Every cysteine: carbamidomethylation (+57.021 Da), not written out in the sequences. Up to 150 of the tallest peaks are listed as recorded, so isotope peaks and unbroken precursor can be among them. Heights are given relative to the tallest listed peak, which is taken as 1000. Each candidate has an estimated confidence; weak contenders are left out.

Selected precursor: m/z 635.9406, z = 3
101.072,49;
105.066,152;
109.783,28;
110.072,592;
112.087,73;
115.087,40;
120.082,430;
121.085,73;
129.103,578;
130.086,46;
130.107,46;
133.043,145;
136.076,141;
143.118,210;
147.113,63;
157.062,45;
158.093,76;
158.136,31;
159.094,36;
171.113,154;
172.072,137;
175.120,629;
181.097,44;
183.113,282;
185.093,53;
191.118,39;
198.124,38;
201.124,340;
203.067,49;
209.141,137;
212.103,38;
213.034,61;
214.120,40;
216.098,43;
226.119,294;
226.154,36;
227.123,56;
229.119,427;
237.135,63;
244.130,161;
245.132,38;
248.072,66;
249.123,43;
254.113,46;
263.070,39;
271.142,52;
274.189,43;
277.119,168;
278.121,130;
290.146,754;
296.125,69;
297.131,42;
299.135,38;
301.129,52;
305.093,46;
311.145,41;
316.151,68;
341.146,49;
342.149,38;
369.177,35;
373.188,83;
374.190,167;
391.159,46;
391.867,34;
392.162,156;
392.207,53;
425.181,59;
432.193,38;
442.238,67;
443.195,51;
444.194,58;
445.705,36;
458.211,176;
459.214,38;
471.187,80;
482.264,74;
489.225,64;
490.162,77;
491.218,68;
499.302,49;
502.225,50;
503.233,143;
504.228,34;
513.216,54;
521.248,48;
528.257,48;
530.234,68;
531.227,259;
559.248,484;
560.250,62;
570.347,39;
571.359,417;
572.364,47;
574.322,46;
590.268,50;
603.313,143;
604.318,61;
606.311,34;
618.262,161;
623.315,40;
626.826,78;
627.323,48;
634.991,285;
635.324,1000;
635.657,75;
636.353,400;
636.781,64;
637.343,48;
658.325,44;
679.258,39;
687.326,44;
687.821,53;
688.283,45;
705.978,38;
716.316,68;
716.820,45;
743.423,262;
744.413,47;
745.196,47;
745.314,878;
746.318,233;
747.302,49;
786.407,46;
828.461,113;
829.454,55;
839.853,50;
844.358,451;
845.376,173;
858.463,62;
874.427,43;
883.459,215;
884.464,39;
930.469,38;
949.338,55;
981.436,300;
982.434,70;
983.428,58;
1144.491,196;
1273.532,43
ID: IDSCGTGAYHVGEGPDDR
Probability correct: 99%
Mods: only the fixed ones | Chemical formula: C77H116N24O31S | Monoisotopic mass: 1904.7959 Da | Share of listed intensity explained: 33% | Bond coverage: 10 of 17 | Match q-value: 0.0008 | Taxon: Neurospora crassa
Fragment assignments: 110.072 [immonium H]; 112.087 [immonium R-NH3]; 133.043 [immonium C(cam)]; 136.076 [immonium Y]; 158.093 [y1-NH3]; 175.120 [y1]; 201.124 [a2]; 216.098 [int GTG]; 229.119 [b2]; 290.146 [y2]; 305.093 [int SCG]; 316.151 [b3]; 341.146 [int GEGP]; 491.218 [y9(2+)]; 502.225 [y4]; 559.248 [y5]; 560.250 [y5 isotope]; 688.283 [y6]; 745.314 [y7]; 746.318 [y7 isotope]; 981.436 [y9]; 982.434 [y9 isotope]; 1144.491 [y10]

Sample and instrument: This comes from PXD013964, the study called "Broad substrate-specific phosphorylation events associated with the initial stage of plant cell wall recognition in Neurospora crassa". Material from Neurospora crassa was analysed. Experimental condition: strain: FGSC 2489; genotype: wild type; medium: Vogel's salts, pre-grown on 2% sucrose; treatment: D-xylose; dose: 2 mM; time: 2 minute. Protein cleavage by trypsin. Data were collected on Q Exactive.